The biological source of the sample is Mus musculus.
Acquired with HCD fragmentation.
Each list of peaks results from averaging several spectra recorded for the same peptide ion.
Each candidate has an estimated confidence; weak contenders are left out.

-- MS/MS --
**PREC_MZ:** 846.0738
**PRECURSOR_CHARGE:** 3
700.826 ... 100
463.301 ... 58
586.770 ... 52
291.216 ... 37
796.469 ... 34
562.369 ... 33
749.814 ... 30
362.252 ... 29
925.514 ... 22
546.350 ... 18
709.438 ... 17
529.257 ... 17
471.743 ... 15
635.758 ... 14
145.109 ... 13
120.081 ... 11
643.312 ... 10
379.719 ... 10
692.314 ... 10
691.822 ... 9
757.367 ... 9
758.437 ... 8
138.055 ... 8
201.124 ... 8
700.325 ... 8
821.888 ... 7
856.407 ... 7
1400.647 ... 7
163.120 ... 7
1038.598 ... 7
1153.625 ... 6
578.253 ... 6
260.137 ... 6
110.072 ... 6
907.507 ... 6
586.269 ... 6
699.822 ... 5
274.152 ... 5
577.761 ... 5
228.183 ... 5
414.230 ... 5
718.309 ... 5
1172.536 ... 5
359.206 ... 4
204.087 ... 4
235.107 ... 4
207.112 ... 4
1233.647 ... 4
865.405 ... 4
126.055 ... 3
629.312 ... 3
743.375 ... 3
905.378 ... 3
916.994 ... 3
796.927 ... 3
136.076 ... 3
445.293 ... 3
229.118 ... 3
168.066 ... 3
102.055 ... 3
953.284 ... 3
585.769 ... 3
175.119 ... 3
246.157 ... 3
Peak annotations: y1 +K[+144.1021] 291.216; y2 +A 362.252; y3 +T 463.301; y4 +V 562.369; y5 +F 709.438; y6 +S 796.469; y7 +E 925.514; y8 +I 1038.598; y9 +D 1153.625; b1 +[+144.1021]-E 274.152; b2 +K[+144.1021] 546.350; b4 +PD 758.437; b4(2+) 379.719; b8(2+) 635.758; b10(2+) +LD 749.814; y3-H2O 445.293; y7-H2O 907.507; b5-H3PO4(2+) 414.230; b6-H3PO4(2+) 471.743; b7-H3PO4(2+) 529.257; b8-H3PO4 1172.536; b8-H3PO4(2+) 586.770; b9-H3PO4(2+) 643.312; b10-H3PO4 1400.647; b10-H3PO4(2+) 700.826; b11-H3PO4(2+) 757.367; b12-H3PO4(2+) 821.888; b13-H3PO4(2+) 865.405; a1 246.157; internal VT 201.124; internal SF-CO 207.112; internal DL 229.118; internal SF 235.107; imm E 102.055; imm F 120.081; tag ion 145.109
Candidate: [+144.1021]-EK[+144.1021]PDS[+79.9663]DDDLDIESFVTAK[+144.1021] [99%]
PTMs: an iTRAQ 4-plex tag on the N-terminus, an iTRAQ 4-plex tag on K2, phosphorylation on S5 and an iTRAQ 4-plex tag on K18
Theoretical neutral mass: 2535.1995 Da
Share of listed intensity explained: 82%
Protein's organism: Mus musculus
Residues the ladder does not order: P3-D4, S5-D8